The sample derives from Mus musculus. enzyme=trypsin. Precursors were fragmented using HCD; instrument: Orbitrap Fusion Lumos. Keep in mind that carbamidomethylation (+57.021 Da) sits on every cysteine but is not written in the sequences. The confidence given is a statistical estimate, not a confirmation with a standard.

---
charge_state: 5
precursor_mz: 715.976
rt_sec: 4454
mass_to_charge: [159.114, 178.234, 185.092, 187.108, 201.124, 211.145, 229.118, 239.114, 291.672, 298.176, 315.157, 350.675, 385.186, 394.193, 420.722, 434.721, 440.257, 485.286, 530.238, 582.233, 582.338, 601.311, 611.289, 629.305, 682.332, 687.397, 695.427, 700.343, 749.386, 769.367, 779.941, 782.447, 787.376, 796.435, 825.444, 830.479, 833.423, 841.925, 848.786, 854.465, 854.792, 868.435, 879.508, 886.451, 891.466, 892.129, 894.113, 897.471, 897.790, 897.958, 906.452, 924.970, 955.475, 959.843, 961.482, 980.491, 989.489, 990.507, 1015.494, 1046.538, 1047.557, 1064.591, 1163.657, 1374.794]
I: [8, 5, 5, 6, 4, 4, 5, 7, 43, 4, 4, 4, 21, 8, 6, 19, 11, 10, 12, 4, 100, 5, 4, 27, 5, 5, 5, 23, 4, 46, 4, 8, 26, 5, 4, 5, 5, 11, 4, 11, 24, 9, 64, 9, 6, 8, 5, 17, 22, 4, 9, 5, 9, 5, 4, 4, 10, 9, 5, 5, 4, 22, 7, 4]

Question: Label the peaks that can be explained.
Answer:
485.286 → y5
582.338 → y6 +P
291.672 → y6++
695.427 → y7 +I
782.447 → y8 +S
879.508 → y9 +P
440.257 → y9++
1064.591 → y11 +GQ
1163.657 → y12 +V
687.397 → y14++ +PI
830.479 → y17++ +GKT
796.435 → y24+++
825.444 → y25+++ +S
854.465 → y26+++ +S
897.471 → y27+++ +E
239.114 → b2 +HT
530.238 → b5 +FSG
629.305 → b6 +V
315.157 → b6++
700.343 → b7 +A
350.675 → b7++
787.376 → b8 +S
394.193 → b8++
886.451 → b9 +V
1015.494 → b10 +E
1047.557 → y11-NH3
611.289 → b6-H2O
682.332 → b7-H2O
769.367 → b8-H2O
385.186 → b8-H2O++
868.435 → b9-H2O
434.721 → b9-H2O++
601.311 → a6
159.114 → internal-SV-CO
185.092 → internal-PS
187.108 → internal-SV
201.124 → internal-SI
211.145 → internal-PI
229.118 → internal-VE
298.176 → internal-PSI
854.792 → y26+++ isotope

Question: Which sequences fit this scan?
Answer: HTFSGVASVESSSGEAFHVGKTPIVGQPSIPGGPVR (0.99)

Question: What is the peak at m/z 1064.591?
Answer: mz=1064.591; ion=y11; description=the last 11 residues (GQPSIPGGPVR), charge 1+